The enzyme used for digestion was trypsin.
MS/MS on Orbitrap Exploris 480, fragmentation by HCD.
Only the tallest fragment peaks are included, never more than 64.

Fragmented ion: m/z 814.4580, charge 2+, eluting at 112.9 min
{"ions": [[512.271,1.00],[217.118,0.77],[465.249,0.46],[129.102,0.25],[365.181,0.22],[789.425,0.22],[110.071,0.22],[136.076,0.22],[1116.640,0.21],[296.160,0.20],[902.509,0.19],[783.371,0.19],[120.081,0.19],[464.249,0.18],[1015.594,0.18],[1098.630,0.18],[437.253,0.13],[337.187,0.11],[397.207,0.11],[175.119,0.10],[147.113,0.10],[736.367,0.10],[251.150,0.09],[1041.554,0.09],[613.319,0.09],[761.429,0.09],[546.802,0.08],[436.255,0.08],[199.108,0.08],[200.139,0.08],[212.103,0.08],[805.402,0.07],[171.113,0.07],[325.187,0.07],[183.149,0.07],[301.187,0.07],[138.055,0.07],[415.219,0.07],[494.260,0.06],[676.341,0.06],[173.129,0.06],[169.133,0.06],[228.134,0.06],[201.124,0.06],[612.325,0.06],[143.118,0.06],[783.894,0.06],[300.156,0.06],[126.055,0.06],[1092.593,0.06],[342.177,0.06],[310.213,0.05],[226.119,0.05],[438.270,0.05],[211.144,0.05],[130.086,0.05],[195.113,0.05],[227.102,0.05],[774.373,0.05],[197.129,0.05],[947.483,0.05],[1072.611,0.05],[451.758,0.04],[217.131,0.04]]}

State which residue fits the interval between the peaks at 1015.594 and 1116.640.
A difference of 101.046 is observed; it matches threonine (T), residue mass 101.048.

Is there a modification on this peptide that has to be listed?
Modifications to report: none.

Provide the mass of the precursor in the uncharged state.
A neutral mass of 1626.901 Da follows from (m/z − 1.00728) × 2.

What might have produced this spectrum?
HLDVPNIIITPPTPT - 99%

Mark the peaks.
y2 = 217.118; y4 = 415.219; y5 = 512.271; y6 = 613.319; b2 = 251.150; b4 = 465.249; b6 = 676.341; b7 = 789.425; b8 = 902.509; b8^2 = 451.758; b9 = 1015.594; b10 = 1116.640; y2-18 = 199.108; y3-18 = 300.156; y4-18 = 397.207; y5-18 = 494.260; b10-18 = 1098.630; a4 = 437.253; a7 = 761.429; int. VP-28 = 169.133; int. PP = 195.113; int. VP = 197.129; int. NI-28 = 200.139; int. PN = 212.103; int. NI = 228.134; int. TPP = 296.160; int. PNI = 325.187; int. PNII = 438.270; imm. H = 110.071

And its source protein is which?
Chromosome 16 open reading frame 74 (C18H16orf74, A0AAA9TXH9), residues 31 to 45.

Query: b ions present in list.
b2, b4, b6, b7, b8, b9 and b10.